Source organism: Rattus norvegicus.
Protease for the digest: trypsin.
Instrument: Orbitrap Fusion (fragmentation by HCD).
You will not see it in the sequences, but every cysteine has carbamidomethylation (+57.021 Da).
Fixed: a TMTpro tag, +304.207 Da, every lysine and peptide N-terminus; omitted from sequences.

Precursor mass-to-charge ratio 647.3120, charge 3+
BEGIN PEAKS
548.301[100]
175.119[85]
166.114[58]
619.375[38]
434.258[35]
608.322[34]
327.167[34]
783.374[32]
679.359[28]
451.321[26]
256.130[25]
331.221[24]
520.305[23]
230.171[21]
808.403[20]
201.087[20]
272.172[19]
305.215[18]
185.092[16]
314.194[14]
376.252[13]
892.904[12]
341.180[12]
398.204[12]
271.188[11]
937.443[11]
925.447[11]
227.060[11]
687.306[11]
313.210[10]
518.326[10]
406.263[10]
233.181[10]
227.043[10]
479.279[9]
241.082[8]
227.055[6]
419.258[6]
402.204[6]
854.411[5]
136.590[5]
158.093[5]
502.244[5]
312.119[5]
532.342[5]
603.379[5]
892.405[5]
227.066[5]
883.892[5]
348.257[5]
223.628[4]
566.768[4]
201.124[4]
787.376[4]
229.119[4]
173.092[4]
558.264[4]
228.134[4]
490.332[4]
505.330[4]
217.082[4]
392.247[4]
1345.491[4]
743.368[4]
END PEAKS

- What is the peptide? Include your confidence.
  1. SSEAEEAEVEEDRR - 99%

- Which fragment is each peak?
  158.093 -> y1-NH3, 166.114 -> y2(2+), 175.119 -> y1, 223.628 -> y3(2+), 305.215 -> tag ion, 313.210 -> y2-H2O, 314.194 -> y2-NH3, 331.221 -> y2, 392.247 -> b1, 402.204 -> y6(2+), 479.279 -> b2, 502.244 -> y8(2+), 558.264 -> y4-NH3, 566.768 -> y9(2+), 608.322 -> b3, 679.359 -> b4, 687.306 -> y5-NH3, 808.403 -> b5, 937.443 -> b6

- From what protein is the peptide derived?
  Transcription elongation factor SPT5 (Supt5h, A0A8I5ZR84), residues 18 to 31.

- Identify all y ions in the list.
  y1, y2, y3, y6, y8 and y9.

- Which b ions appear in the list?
  b1, b2, b3, b4, b5 and b6.